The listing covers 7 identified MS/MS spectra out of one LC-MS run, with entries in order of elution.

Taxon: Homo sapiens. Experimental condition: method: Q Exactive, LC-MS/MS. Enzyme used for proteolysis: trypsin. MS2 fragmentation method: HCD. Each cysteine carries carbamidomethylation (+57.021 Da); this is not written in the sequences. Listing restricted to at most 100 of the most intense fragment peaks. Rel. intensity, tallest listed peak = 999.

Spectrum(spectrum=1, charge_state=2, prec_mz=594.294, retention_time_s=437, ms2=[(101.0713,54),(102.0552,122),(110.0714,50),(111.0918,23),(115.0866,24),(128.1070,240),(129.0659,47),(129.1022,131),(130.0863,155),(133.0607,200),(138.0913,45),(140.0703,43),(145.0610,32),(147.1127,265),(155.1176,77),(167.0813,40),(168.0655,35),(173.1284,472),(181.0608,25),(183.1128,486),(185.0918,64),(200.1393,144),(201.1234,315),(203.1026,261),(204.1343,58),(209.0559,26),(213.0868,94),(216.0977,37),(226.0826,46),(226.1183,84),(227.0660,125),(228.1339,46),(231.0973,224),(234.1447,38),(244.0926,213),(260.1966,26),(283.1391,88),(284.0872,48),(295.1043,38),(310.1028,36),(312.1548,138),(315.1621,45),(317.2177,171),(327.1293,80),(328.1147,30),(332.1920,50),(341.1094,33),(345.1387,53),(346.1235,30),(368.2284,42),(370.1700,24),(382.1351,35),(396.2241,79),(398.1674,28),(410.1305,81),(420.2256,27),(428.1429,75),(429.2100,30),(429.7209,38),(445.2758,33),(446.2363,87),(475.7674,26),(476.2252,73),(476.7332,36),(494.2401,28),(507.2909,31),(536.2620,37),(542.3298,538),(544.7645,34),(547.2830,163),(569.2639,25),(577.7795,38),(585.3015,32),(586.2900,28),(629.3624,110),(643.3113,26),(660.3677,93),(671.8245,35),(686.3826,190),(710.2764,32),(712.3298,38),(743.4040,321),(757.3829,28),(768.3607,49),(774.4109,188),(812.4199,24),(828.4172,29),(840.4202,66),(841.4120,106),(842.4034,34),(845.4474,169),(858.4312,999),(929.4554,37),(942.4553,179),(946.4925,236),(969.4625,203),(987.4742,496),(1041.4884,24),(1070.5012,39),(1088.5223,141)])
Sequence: VTEN(+0.98)GGSPQGIK, probability 0.90
From protein: Ras-responsive element-binding protein 1 (RREB1, Q92766)
Marked peaks: 147.1127 y1 | 260.1966 y2 | 317.2177 y3 | 445.2758 y4 | 542.3298 y5 | 629.3624 y6 | 686.3826 y7 | 743.4040 y8 | 858.4312 y9 | 429.7209 y9^2 | 987.4742 y10 | 494.2401 y10^2 | 1088.5223 y11 | 544.7645 y11^2 | 201.1234 b2 | 1041.4884 b11 | 129.1022 y1-H2O | 130.0863 y1-NH3 | 840.4202 y9-H2O | 841.4120 y9-NH3 | 969.4625 y10-H2O | 1070.5012 y11-H2O | 183.1128 b2-H2O | 312.1548 b3-H2O | 173.1284 a2 | 145.0610 internal GS | 167.0813 internal SP-H2O | 185.0918 internal SP | 203.1026 internal TE-CO | 213.0868 internal TE-H2O | 226.1183 internal PQ | 231.0973 internal TE | 283.1391 internal PQG | 328.1147 internal TEN(+0.98)-H2O | 346.1235 internal TEN(+0.98) | 370.1700 internal GSPQ | 396.2241 internal PQGI | 101.0713 imm(Q) | 102.0552 imm(E)

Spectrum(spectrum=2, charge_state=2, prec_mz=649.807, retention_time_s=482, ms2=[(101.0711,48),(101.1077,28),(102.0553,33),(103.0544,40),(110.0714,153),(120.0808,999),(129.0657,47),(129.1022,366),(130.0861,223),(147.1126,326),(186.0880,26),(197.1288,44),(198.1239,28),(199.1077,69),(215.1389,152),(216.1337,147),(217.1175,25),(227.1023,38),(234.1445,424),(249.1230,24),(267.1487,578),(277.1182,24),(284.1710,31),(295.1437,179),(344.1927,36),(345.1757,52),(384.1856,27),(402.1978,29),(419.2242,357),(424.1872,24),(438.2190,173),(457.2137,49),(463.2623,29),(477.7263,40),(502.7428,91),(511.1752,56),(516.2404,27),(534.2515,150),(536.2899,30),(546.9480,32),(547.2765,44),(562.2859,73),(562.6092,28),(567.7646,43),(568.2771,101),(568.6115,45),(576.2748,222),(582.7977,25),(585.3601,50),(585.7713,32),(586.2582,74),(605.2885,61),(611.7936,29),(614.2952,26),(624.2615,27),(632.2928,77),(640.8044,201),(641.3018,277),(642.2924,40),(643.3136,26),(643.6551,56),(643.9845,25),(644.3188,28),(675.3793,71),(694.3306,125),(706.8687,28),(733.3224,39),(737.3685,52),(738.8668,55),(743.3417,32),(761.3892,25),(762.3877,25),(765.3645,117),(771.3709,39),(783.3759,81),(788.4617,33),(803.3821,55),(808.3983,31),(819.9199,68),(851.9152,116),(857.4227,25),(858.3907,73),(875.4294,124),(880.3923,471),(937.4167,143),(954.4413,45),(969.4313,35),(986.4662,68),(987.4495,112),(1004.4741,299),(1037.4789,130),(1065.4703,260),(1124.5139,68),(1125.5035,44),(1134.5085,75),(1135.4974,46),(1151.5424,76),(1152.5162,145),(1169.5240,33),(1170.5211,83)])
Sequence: FFENRAN(+0.98)GQSK, probability 0.99
From protein: Cleavage and polyadenylation specificity factor subunit 6 (CPSF6, Q16630)
Marked peaks: 147.1126 y1 | 234.1445 y2 | 419.2242 y4 | 534.2515 y5 | 605.2885 y6 | 761.3892 y7 | 875.4294 y8 | 438.2190 y8^2 | 1004.4741 y9 | 502.7428 y9^2 | 1151.5424 y10 | 576.2748 y10^2 | 295.1437 b2 | 424.1872 b3 | 694.3306 b5 | 765.3645 b6 | 880.3923 b7 | 937.4167 b8 | 1065.4703 b9 | 129.1022 y1-H2O | 130.0861 y1-NH3 | 216.1337 y2-H2O | 217.1175 y2-NH3 | 344.1927 y3-H2O | 345.1757 y3-NH3 | 402.1978 y4-NH3 | 516.2404 y5-H2O | 857.4227 y8-H2O | 986.4662 y9-H2O | 987.4495 y9-NH3 | 567.7646 y10-NH3^2 | 267.1487 a2 | 737.3685 a6 | 1037.4789 a9 | 640.8044 precursor-H2O^2 | 641.3018 precursor-NH3^2 | 186.0880 internal GQ | 249.1230 internal FE-CO | 277.1182 internal FE | 457.2137 internal NRAN(+0.98) | 101.0711 imm(Q) | 101.1077 imm(K) | 102.0553 imm(E) | 120.0808 imm(F)

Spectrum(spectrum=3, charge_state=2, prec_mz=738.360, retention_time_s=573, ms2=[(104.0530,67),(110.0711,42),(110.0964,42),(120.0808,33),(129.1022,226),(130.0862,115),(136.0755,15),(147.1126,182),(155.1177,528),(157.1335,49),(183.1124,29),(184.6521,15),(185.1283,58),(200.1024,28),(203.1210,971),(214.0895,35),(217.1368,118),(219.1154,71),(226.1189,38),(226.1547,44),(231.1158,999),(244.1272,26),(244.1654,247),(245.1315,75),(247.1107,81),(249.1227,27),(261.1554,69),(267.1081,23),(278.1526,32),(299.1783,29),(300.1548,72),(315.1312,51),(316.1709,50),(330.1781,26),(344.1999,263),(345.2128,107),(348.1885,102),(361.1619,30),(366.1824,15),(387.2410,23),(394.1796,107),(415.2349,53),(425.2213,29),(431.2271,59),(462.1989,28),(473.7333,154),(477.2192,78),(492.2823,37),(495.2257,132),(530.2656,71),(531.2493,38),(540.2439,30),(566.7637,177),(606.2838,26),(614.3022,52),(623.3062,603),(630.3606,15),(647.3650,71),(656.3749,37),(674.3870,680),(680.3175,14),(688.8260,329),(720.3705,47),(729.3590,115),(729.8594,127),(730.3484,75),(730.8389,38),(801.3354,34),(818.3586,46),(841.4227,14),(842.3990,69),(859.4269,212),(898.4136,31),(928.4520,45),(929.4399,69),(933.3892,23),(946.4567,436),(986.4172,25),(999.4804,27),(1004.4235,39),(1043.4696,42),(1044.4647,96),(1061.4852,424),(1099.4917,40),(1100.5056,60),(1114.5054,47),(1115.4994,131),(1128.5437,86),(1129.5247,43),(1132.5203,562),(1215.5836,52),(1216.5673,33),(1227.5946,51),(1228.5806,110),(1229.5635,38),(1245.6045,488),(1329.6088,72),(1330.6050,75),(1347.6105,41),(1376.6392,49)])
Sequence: VMLADSPREESNK, probability 0.99
From protein: RNA-binding protein 45 (RBM45, Q8IUH3)
Marked peaks: 147.1126 y1 | 261.1554 y2 | 348.1885 y3 | 859.4269 y7 | 946.4567 y8 | 473.7333 y8^2 | 1061.4852 y9 | 531.2493 y9^2 | 1132.5203 y10 | 566.7637 y10^2 | 1245.6045 y11 | 623.3062 y11^2 | 1376.6392 y12 | 688.8260 y12^2 | 231.1158 b2 | 344.1999 b3 | 415.2349 b4 | 530.2656 b5 | 1128.5437 b10 | 1329.6088 b12 | 129.1022 y1-H2O | 130.0862 y1-NH3 | 244.1272 y2-NH3 | 330.1781 y3-H2O | 841.4227 y7-H2O | 842.3990 y7-NH3 | 928.4520 y8-H2O | 929.4399 y8-NH3 | 1043.4696 y9-H2O | 1044.4647 y9-NH3 | 1114.5054 y10-H2O | 1115.4994 y10-NH3 | 1227.5946 y11-H2O | 1228.5806 y11-NH3 | 614.3022 y11-H2O^2 | 680.3175 y12-NH3^2 | 203.1210 a2 | 387.2410 a4 | 729.3590 precursor-H2O^2 | 157.1335 internal LA-CO | 185.1283 internal LA | 217.1368 internal ML-CO | 245.1315 internal ML | 300.1548 internal LAD | 316.1709 internal MLA | 104.0530 imm(M) | 729.8594 precursor-H2O^2 isotope | 1330.6050 b12 isotope

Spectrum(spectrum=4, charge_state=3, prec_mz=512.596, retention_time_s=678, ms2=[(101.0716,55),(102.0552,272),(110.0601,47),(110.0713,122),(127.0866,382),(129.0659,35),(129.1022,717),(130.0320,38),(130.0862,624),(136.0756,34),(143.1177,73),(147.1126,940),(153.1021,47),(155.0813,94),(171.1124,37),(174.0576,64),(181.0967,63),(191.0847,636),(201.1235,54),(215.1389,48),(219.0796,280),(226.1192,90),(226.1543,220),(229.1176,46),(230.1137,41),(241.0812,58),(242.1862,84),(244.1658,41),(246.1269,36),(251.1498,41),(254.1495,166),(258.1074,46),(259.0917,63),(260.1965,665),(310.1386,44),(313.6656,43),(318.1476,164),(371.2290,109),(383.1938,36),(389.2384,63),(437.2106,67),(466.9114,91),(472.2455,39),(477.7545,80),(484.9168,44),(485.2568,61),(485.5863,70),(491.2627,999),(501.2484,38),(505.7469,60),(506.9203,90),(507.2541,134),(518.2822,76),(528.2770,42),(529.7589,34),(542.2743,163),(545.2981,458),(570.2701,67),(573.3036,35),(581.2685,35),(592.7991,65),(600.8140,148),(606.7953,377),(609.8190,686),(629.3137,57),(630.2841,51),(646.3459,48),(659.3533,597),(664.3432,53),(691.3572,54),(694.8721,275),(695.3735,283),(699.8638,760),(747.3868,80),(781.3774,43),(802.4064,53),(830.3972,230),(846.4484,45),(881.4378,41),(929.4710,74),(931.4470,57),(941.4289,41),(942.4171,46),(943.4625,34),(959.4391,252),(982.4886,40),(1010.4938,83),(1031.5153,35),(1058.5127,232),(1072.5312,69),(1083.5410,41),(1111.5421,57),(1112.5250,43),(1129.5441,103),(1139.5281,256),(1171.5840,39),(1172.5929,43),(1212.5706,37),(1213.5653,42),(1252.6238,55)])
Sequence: M(+15.99)AVESRVTQEEIK, probability 0.99
From protein: Histone deacetylase complex subunit SAP18 (SAP18, O00422)
Marked peaks: 147.1126 y1 | 260.1965 y2 | 389.2384 y3 | 518.2822 y4 | 646.3459 y5 | 747.3868 y6 | 846.4484 y7 | 545.2981 y9^2 | 609.8190 y10^2 | 659.3533 y11^2 | 694.8721 y12^2 | 219.0796 b2 | 318.1476 b3 | 129.1022 y1-H2O | 130.0862 y1-NH3 | 242.1862 y2-H2O | 371.2290 y3-H2O | 629.3137 y5-NH3 | 600.8140 y10-H2O^2 | 155.0813 b2-CH4SO | 254.1495 b3-CH4SO | 383.1938 b4-CH4SO | 437.2106 b8-NH3^2 | 1083.5410 b10-CH4SO | 630.2841 b11-NH3^2 | 191.0847 a2 | 491.2627 precursor-CH4SO^3 | 506.9203 precursor-NH3^3 | 143.1177 internal AV-CO | 171.1124 internal AV | 201.1235 internal VT | 229.1176 internal VE | 230.1137 internal TQ | 241.0812 internal EE-H2O | 258.1074 internal QE | 259.0917 internal EE | 101.0716 imm(Q) | 102.0552 imm(E) | 507.2541 precursor-NH3^3 isotope | 695.3735 y12^2 isotope

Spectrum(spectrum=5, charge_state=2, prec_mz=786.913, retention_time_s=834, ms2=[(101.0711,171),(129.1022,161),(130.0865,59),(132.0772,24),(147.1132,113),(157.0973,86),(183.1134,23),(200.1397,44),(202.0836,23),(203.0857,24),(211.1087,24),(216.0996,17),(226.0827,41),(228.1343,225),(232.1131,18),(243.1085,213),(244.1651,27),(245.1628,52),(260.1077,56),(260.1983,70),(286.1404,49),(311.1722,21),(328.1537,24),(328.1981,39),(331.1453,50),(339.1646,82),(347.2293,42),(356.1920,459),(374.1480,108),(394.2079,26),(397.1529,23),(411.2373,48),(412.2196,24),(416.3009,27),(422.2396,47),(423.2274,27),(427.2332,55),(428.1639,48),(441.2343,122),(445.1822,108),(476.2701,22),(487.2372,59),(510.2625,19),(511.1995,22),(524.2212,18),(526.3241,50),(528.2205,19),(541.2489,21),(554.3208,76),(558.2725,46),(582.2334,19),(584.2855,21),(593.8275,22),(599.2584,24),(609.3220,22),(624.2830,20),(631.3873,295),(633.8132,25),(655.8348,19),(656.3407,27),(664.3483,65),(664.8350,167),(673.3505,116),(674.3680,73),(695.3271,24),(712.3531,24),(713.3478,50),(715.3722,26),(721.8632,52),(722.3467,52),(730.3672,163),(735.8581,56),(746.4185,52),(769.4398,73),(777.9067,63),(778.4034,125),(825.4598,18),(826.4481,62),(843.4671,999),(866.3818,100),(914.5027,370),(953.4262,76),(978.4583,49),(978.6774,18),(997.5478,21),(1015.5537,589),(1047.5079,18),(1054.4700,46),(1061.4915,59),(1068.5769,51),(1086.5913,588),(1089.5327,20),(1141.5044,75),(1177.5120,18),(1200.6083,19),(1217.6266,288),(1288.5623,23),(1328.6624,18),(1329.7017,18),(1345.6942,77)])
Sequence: INQMATAPDSQRLK, probability 0.99
From protein: Structural maintenance of chromosomes protein 3 (SMC3, Q9UQE7)
Marked peaks: 147.1132 y1 | 260.1983 y2 | 416.3009 y3 | 631.3873 y5 | 746.4185 y6 | 843.4671 y7 | 422.2396 y7^2 | 914.5027 y8 | 1015.5537 y9 | 1086.5913 y10 | 1217.6266 y11 | 609.3220 y11^2 | 1345.6942 y12 | 673.3505 y12^2 | 228.1343 b2 | 356.1920 b3 | 487.2372 b4 | 558.2725 b5 | 730.3672 b7 | 129.1022 y1-H2O | 130.0865 y1-NH3 | 825.4598 y7-H2O | 826.4481 y7-NH3 | 997.5478 y9-H2O | 1068.5769 y10-H2O | 1200.6083 y11-NH3 | 1328.6624 y12-NH3 | 664.3483 y12-H2O^2 | 664.8350 y12-NH3^2 | 721.8632 y13-NH3^2 | 211.1087 b2-NH3 | 339.1646 b3-NH3 | 541.2489 b5-NH3 | 712.3531 b7-H2O | 200.1397 a2 | 328.1981 a3 | 777.9067 precursor-H2O^2 | 778.4034 precursor-NH3^2 | 203.0857 internal MA | 216.0996 internal SQ | 232.1131 internal QM-CO | 243.1085 internal NQ | 260.1077 internal QM | 331.1453 internal QMA | 374.1480 internal NQM | 101.0711 imm(Q)

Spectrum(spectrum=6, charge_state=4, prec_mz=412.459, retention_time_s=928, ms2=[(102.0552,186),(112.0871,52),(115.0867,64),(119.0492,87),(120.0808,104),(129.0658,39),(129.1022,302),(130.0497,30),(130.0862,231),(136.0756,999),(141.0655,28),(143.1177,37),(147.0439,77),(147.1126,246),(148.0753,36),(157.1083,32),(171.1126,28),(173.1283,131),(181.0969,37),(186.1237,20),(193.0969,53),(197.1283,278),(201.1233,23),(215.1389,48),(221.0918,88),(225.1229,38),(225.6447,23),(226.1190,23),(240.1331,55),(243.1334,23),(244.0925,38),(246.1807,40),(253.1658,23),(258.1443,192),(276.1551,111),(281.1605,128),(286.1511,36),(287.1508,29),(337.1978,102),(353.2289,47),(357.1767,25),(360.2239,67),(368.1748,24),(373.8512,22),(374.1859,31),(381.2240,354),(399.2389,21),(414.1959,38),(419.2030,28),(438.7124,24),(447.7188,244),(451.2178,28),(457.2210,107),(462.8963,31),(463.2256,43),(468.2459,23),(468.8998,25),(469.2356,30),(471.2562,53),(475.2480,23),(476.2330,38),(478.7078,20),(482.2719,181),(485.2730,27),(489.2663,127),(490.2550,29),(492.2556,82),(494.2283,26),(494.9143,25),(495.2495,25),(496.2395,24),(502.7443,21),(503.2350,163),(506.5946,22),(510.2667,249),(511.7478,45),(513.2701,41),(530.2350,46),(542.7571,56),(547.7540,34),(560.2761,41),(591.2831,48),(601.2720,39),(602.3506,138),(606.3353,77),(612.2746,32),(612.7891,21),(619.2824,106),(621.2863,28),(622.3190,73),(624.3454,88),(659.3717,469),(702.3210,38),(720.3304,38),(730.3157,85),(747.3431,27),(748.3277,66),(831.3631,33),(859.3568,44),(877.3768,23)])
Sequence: ELREPQFRDAEEK, probability 0.99
From protein: DNA repair protein RAD50 (RAD50, Q92878)
Marked peaks: 147.1126 y1 | 276.1551 y2 | 476.2330 y4 | 374.1859 y6^2 | 447.7188 y7^2 | 511.7478 y8^2 | 560.2761 y9^2 | 373.8512 y9^3 | 468.8998 y11^3 | 506.5946 y12^3 | 243.1334 b2 | 399.2389 b3 | 129.1022 y1-H2O | 130.0862 y1-NH3 | 258.1443 y2-H2O | 438.7124 y7-H2O^2 | 502.7443 y8-H2O^2 | 503.2350 y8-NH3^2 | 225.1229 b2-H2O | 381.2240 b3-H2O | 510.2667 b4-H2O | 102.0552 a1 | 215.1389 a2 | 419.2030 internal FRD | 112.0871 imm(R-NH3) | 120.0808 imm(F) | 469.2356 y11^3 isotope

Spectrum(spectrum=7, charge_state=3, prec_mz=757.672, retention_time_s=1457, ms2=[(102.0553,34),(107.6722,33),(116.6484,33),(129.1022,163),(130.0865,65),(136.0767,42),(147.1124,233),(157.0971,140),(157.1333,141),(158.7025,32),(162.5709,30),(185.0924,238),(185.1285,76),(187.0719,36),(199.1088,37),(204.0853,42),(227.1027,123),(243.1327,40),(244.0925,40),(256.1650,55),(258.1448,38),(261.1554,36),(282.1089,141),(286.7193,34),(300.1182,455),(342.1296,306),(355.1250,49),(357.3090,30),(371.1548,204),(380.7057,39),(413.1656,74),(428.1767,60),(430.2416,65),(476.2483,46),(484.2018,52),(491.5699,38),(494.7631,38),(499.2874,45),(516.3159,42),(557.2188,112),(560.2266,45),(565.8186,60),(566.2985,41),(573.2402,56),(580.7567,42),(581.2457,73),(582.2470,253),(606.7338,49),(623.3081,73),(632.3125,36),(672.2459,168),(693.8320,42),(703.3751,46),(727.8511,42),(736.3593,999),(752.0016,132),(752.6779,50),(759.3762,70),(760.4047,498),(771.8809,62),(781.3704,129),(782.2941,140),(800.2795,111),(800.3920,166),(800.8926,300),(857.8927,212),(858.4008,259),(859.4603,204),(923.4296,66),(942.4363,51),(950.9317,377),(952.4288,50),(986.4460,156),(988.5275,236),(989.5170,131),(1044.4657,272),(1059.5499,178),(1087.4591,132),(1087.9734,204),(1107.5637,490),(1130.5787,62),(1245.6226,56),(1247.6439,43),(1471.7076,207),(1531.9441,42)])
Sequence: PSDAGEDGAPEDAAEVGARAGSGGK, probability 0.99
From protein: Splicing factor, suppressor of white-apricot homolog (SFSWAP, Q12872)
Marked peaks: 147.1124 y1 | 261.1554 y3 | 476.2483 y6 | 703.3751 y8 | 760.4047 y9 | 380.7057 y9^2 | 859.4603 y10 | 430.2416 y10^2 | 988.5275 y11 | 494.7631 y11^2 | 1059.5499 y12 | 1130.5787 y13 | 1245.6226 y14 | 623.3081 y14^2 | 1471.7076 y16 | 736.3593 y16^2 | 771.8809 y17^2 | 800.3920 y18^2 | 857.8927 y19^2 | 950.9317 y21^2 | 986.4460 y22^2 | 185.0924 b2 | 300.1182 b3 | 371.1548 b4 | 428.1767 b5 | 557.2188 b6 | 672.2459 b7 | 129.1022 y1-H2O | 130.0865 y1-NH3 | 727.8511 y16-NH3^2 | 942.4363 y21-NH3^2 | 282.1089 b3-H2O | 782.2941 b9-H2O | 157.0971 a2 | 752.0016 precursor-NH3^3 | 187.0719 internal DA | 199.1088 internal PE-CO | 227.1027 internal PE | 244.0925 internal DAG | 342.1296 internal PED | 413.1656 internal APED | 484.2018 internal PEDAA | 102.0553 imm(E) | 800.8926 y18^2 isotope | 858.4008 y19^2 isotope